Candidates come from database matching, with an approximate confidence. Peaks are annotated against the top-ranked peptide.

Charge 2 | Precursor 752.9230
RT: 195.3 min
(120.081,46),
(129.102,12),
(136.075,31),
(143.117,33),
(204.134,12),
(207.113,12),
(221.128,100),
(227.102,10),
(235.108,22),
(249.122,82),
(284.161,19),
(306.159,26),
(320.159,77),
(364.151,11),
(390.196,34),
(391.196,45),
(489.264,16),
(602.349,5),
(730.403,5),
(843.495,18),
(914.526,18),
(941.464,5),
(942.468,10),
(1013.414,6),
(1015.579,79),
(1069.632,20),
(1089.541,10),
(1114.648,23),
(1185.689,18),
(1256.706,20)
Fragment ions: 204.134 -> y2 +GK | 390.196 -> y4 +GE | 489.264 -> y5 +V | 602.349 -> y6 +L | 730.403 -> y7 +Q | 843.495 -> y8 +L | 914.526 -> y9 +A | 1015.579 -> y10 +T | 1114.648 -> y11 +V | 1185.689 -> y12 +A | 1256.706 -> y13 +A | 249.122 -> b2 +TF | 320.159 -> b3 +A | 391.196 -> b4 +A | 129.102 -> y1-H2O | 221.128 -> a2 | 120.081 -> imm(F)
Candidate peptides:
1. TFAAVTALQLVGEGK (99%)
Elemental formula: C68H113N17O21 | Calculated mass: 1503.8297 Da | Mass error: +1.2 ppm | Backbone bonds with an ion: 11 of 14 | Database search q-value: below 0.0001 | Protein: Carboxylesterase (estC, Q88NS7) | Organism: Pseudomonas putida | Neutral mass: 1503.831 Da

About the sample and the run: The analysed material came from Pseudomonas putida KT2440. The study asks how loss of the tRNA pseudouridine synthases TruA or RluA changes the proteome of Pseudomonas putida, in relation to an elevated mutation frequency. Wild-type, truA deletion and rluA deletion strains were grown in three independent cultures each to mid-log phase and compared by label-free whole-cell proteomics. Recorded for this sample: strain: PaW85 (KT2440 isogenic); material: whole cells; genotype: rluA deletion; medium: M9 glucose + casamino acids; time: mid-log phase. The proteins had been digested by trypsin. Note that the instrument was LTQ Orbitrap XL.